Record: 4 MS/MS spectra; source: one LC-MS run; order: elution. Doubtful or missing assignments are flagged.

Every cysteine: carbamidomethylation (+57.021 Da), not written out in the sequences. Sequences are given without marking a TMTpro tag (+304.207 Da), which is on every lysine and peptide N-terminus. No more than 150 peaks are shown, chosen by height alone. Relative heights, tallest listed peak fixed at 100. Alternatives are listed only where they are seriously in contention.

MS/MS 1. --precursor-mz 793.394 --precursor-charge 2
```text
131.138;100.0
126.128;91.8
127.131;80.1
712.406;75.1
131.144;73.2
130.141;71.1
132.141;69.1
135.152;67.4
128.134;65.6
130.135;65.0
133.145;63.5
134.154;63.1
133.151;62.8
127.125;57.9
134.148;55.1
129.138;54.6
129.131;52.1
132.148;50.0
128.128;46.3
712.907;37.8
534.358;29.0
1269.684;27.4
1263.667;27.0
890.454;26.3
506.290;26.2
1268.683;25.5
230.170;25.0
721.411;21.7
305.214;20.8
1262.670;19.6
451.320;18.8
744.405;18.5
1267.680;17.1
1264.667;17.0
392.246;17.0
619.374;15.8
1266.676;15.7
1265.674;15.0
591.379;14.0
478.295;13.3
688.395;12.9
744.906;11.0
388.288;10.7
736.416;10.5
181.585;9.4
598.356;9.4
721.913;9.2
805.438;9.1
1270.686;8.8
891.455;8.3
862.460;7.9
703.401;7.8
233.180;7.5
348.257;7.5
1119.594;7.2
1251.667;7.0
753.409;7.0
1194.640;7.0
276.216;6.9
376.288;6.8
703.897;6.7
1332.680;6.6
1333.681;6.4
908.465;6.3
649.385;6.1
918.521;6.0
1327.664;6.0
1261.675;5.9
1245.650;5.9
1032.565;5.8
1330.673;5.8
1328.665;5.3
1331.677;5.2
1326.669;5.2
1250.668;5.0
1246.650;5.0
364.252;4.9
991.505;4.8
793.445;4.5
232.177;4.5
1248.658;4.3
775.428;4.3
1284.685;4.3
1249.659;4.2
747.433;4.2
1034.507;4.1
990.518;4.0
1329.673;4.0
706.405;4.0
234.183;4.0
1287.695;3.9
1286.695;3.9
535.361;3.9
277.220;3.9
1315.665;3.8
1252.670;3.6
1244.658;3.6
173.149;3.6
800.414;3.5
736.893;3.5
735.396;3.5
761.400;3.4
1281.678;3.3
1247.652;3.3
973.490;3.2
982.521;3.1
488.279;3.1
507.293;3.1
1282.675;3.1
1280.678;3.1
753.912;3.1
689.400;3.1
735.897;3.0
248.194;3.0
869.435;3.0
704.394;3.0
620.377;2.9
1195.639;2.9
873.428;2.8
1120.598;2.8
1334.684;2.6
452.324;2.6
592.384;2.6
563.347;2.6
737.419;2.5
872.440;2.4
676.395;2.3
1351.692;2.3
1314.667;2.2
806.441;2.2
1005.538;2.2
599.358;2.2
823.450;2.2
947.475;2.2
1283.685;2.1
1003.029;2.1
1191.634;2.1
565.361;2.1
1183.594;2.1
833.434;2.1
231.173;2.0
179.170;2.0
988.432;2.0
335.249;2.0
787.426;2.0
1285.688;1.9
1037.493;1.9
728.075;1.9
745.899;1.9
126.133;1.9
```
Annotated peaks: 451.320 (y1), 598.356 (y2), 800.414 (y4), 392.246 (b1), 506.290 (b2), 619.374 (b3), 988.432 (b6), 534.358 (y2-CH4SO), 649.385 (y3-CH4SO), 736.416 (y4-CH4SO), 869.435 (y5-H3PO4), 982.521 (y6-H3PO4), 488.279 (b2-H2O), 688.395 (b4-H3PO4), 775.428 (b5-H3PO4), 890.454 (b6-H3PO4), 1037.493 (b7-H3PO4), 364.252 (a1), 478.295 (a2), 591.379 (a3), 744.405 (parent-H3PO4²⁺), 761.400 (parent-CH4SO²⁺), 305.214 (whole tag), 126.128 (tag reporter), 126.133 (tag reporter), 127.125 (tag reporter), 127.131 (tag reporter), 128.128 (tag reporter), 128.134 (tag reporter), 129.131 (tag reporter), 129.138 (tag reporter), 130.135 (tag reporter), 130.141 (tag reporter), 131.138 (tag reporter), 131.144 (tag reporter), 132.141 (tag reporter), 132.148 (tag reporter), 133.145 (tag reporter), 133.151 (tag reporter), 134.148 (tag reporter), 134.154 (tag reporter), 135.152 (tag reporter), 452.324 (y1 M+1), 507.293 (b2 M+1), 535.361 (y2-CH4SO M+1), 592.384 (a3 M+1), 599.358 (y2 M+1), 620.377 (b3 M+1), 689.400 (b4-H3PO4 M+1), 737.419 (y4-CH4SO M+1), 744.906 (parent-H3PO4²⁺ M+1), 891.455 (b6-H3PO4 M+1)
Putative peptide: SNIS(ph)SDM(ox)K
Conf.: favoured
Other contenders: SNISS(ph)DM(ox)K, outside chance
Too few site-determining ions to place the modification firmly.
Organism: Plasmodium falciparum

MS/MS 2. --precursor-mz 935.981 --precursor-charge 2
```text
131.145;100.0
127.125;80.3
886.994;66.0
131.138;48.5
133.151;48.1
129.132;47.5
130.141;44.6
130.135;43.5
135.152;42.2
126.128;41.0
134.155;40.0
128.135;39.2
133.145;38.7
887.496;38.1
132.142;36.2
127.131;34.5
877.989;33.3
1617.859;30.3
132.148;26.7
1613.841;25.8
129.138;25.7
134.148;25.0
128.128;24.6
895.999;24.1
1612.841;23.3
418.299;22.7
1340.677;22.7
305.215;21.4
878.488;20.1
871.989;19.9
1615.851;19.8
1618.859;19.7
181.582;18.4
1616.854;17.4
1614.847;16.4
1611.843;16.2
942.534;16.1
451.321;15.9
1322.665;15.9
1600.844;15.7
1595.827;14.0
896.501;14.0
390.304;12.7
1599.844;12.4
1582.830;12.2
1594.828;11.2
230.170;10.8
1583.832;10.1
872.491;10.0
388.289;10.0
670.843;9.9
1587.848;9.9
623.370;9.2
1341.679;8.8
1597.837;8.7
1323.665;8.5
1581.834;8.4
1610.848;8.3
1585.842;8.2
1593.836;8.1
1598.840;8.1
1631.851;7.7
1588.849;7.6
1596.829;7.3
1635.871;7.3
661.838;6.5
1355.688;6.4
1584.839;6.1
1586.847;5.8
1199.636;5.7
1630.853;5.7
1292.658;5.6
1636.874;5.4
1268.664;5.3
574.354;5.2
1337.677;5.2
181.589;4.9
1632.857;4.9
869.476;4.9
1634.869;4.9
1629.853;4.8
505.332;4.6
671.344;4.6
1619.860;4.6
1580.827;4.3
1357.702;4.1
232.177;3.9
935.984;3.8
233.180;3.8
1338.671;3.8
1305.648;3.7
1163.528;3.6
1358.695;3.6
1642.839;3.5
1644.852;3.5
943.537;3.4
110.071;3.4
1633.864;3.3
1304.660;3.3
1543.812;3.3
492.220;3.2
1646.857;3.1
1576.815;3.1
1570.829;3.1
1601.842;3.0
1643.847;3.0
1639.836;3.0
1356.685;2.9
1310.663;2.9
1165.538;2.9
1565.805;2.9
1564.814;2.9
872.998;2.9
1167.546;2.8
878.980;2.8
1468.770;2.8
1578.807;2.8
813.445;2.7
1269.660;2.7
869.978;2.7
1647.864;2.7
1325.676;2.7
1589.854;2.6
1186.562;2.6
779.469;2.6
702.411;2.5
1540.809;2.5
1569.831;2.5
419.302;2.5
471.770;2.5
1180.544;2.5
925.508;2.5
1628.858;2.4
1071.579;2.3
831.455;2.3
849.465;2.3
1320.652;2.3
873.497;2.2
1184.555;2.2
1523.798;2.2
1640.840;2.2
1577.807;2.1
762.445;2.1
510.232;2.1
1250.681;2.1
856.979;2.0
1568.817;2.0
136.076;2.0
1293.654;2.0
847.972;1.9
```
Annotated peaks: 451.321 (y1), 623.370 (y3), 779.469 (y4), 942.534 (y5), 471.770 (y5²⁺), 1071.579 (y6), 1199.636 (y7), 418.299 (b1), 505.332 (b2), 762.445 (y4-NH3), 925.508 (y5-NH3), 1268.664 (y8-H3PO4), 1355.688 (y9-H3PO4), 574.354 (b3-H3PO4), 702.411 (b4-H3PO4), 831.455 (b5-H3PO4), 1322.665 (b9-H3PO4), 661.838 (b9-H3PO4²⁺), 390.304 (a1), 886.994 (parent-H3PO4²⁺), 935.984 (parent²⁺), 492.220 (internal-YRGD), 136.076 (imm Y), 305.215 (whole tag), 126.128 (tag reporter), 127.125 (tag reporter), 127.131 (tag reporter), 128.128 (tag reporter), 128.135 (tag reporter), 129.132 (tag reporter), 129.138 (tag reporter), 130.135 (tag reporter), 130.141 (tag reporter), 131.138 (tag reporter), 131.145 (tag reporter), 132.142 (tag reporter), 132.148 (tag reporter), 133.145 (tag reporter), 133.151 (tag reporter), 134.148 (tag reporter), 134.155 (tag reporter), 135.152 (tag reporter), 419.302 (b1 M+1), 887.496 (parent-H3PO4²⁺ M+1), 943.537 (y5 M+1), 1269.660 (y8-H3PO4 M+1), 1323.665 (b9-H3PO4 M+1), 1356.685 (y9-H3PO4 M+1)
Putative peptide: ISS(ph)QEYRGDK
Conf.: secure
Other contenders: none
Formula: C65[13C]14H130N17[15N]4O28P
Organism: Plasmodium falciparum

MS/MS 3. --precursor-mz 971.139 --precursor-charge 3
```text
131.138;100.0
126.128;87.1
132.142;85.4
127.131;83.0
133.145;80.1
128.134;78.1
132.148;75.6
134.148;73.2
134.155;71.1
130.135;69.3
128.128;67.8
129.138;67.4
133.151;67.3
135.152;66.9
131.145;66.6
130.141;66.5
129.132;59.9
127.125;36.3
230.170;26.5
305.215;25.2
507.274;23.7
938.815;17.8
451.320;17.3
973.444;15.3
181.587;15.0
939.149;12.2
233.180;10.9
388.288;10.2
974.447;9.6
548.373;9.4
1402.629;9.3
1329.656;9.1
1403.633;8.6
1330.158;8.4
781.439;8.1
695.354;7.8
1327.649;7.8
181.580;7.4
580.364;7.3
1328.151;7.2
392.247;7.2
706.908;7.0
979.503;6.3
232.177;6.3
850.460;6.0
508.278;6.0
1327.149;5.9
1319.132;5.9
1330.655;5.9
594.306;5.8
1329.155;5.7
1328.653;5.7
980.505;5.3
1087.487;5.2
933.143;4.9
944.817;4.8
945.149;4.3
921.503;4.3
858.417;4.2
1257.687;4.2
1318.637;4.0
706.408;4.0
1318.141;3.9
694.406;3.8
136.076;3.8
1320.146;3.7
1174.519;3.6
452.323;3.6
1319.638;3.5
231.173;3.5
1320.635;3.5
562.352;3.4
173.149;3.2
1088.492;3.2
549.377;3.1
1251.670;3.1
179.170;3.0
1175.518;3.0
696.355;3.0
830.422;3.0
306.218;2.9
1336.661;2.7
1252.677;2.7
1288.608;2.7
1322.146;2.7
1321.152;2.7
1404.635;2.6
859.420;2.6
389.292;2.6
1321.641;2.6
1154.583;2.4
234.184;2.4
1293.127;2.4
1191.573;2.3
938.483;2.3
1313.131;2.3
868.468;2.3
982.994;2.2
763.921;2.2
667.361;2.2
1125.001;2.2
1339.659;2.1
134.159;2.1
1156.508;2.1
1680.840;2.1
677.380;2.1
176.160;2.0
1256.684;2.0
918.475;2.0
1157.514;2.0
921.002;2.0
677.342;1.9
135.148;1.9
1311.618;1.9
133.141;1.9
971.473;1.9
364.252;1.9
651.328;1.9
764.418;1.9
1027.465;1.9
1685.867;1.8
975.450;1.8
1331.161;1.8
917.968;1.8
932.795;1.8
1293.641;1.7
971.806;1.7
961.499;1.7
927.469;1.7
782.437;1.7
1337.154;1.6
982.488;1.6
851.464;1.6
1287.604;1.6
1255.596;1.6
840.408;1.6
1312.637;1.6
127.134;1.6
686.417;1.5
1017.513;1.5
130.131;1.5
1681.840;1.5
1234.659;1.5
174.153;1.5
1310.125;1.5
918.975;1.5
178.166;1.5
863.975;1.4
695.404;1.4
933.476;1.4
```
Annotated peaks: 451.320 (y1), 580.364 (y2), 694.406 (y3), 781.439 (y4), 392.247 (b1), 507.274 (b2), 594.306 (b3), 695.354 (b4), 858.417 (b5), 973.444 (b6), 1087.487 (b7), 1174.519 (b8), 1287.604 (b9), 1402.629 (b10), 917.968 (b11²⁺), 982.488 (b12²⁺), 562.352 (y2-H2O), 677.380 (y3-NH3), 850.460 (y5-H3PO4), 979.503 (y6-H3PO4), 706.408 (y7-H3PO4²⁺), 763.921 (y8-H3PO4²⁺), 863.975 (y10-H3PO4²⁺), 921.002 (y11-H3PO4²⁺), 677.342 (b4-H2O), 840.408 (b5-H2O), 1156.508 (b8-H2O), 364.252 (a1), 667.361 (a4), 830.422 (a5), 938.483 (parent-H3PO4³⁺), 136.076 (imm Y), 305.215 (whole tag), 126.128 (tag reporter), 127.125 (tag reporter), 127.131 (tag reporter), 127.134 (tag reporter), 128.128 (tag reporter), 128.134 (tag reporter), 129.132 (tag reporter), 129.138 (tag reporter), 130.131 (tag reporter), 130.135 (tag reporter), 130.141 (tag reporter), 131.138 (tag reporter), 131.145 (tag reporter), 132.142 (tag reporter), 132.148 (tag reporter), 133.141 (tag reporter), 133.145 (tag reporter), 133.151 (tag reporter), 134.148 (tag reporter), 134.155 (tag reporter), 134.159 (tag reporter), 135.148 (tag reporter), 135.152 (tag reporter), 306.218 (whole tag M+1), 452.323 (y1 M+1), 508.278 (b2 M+1), 695.404 (y3 M+1), 696.355 (b4 M+1), 764.418 (y8-H3PO4²⁺ M+1), 782.437 (y4 M+1), 851.464 (y5-H3PO4 M+1), 859.420 (b5 M+1), 918.475 (b11²⁺ M+1), 918.975 (b11²⁺ M+2), 921.503 (y11-H3PO4²⁺ M+1), 974.447 (b6 M+1), 975.450 (b6 M+2), 980.505 (y6-H3PO4 M+1), 982.994 (b12²⁺ M+1), 1088.492 (b7 M+1), 1157.514 (b8-H2O M+1), 1175.518 (b8 M+1), 1403.633 (b10 M+1), 1404.635 (b10 M+2)
Putative peptide: SDSTYDNSLDKES(ph)SNEK
Conf.: probable
Other contenders: none
Formula: C100[13C]21H195N24[15N]6O49P
Organism: Plasmodium falciparum

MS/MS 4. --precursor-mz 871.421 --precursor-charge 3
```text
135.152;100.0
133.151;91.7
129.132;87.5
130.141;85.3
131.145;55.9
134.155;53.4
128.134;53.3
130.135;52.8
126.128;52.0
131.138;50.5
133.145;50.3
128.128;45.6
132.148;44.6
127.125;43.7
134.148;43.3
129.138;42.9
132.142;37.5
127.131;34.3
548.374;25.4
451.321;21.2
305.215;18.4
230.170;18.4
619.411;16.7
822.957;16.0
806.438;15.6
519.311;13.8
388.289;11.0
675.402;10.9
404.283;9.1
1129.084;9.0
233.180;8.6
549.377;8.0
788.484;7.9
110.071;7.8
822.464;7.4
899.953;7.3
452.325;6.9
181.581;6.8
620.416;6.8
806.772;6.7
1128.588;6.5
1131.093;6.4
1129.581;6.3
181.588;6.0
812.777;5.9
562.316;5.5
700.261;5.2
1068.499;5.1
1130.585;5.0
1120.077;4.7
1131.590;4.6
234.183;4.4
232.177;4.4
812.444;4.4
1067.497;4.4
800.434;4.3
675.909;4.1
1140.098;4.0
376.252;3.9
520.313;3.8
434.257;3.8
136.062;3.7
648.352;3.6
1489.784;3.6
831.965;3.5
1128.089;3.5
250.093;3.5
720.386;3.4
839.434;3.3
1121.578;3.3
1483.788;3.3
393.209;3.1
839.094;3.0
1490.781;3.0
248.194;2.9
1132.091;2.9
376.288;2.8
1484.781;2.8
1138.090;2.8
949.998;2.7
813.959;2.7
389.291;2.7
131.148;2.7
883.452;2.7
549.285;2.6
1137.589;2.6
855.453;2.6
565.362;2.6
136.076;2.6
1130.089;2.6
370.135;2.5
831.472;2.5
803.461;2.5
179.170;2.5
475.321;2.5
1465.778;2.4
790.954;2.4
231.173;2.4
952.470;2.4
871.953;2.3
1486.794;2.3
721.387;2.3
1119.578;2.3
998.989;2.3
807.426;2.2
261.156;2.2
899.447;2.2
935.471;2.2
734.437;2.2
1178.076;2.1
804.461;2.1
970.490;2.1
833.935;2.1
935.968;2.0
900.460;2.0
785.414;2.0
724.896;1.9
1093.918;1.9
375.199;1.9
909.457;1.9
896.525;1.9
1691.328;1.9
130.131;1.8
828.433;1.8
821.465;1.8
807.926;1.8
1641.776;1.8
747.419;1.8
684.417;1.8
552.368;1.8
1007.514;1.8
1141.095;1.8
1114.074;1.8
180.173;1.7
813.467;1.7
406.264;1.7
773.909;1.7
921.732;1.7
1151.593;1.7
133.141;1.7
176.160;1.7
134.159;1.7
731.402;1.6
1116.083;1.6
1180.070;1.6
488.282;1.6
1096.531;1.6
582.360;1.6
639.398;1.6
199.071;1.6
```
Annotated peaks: 451.321 (y1), 548.374 (y2), 619.411 (y3), 734.437 (y4), 404.283 (b1), 519.311 (b2), 720.386 (b4), 883.452 (b5), 803.461 (y5-H3PO4), 675.402 (y7-H3PO4²⁺), 952.470 (b6-H3PO4), 1067.497 (b7-H3PO4), 807.426 (b9-H3PO4²⁺), 376.288 (a1), 855.453 (a5), 136.076 (imm Y), 305.215 (whole tag), 126.128 (tag reporter), 127.125 (tag reporter), 127.131 (tag reporter), 128.128 (tag reporter), 128.134 (tag reporter), 129.132 (tag reporter), 129.138 (tag reporter), 130.131 (tag reporter), 130.135 (tag reporter), 130.141 (tag reporter), 131.138 (tag reporter), 131.145 (tag reporter), 131.148 (tag reporter), 132.142 (tag reporter), 132.148 (tag reporter), 133.141 (tag reporter), 133.145 (tag reporter), 133.151 (tag reporter), 134.148 (tag reporter), 134.155 (tag reporter), 134.159 (tag reporter), 135.152 (tag reporter), 452.325 (y1 M+1), 520.313 (b2 M+1), 549.377 (y2 M+1), 620.416 (y3 M+1), 675.909 (y7-H3PO4²⁺ M+1), 721.387 (b4 M+1), 804.461 (y5-H3PO4 M+1), 807.926 (b9-H3PO4²⁺ M+1), 1068.499 (b7-H3PO4 M+1)
Putative peptide: VDSNYS(ph)DKNS(ph)DAPK
Conf.: secure
Other contenders: none
Formula: C87[13C]21H175N21[15N]6O42P2
Organism: Plasmodium falciparum

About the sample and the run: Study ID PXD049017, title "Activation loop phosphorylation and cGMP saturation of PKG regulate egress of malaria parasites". The sample material stems from Plasmodium falciparum 3D7. Sample conditions: strain: 3D7; material: schizonts; treatment: compound 2 for 2 h then washout for 15 min; extract: phosphopeptides (SMOAC TiO2 and Fe-NTA), high pH reversed-phase fraction; tmt mix: PKG-GFP control, pkg T695A and pkg T695E lines (rapamycin treated), 3 biological x 2 technical replicates; fraction: 4. The proteins had been digested by trypsin. Acquired on Orbitrap Eclipse with HCD.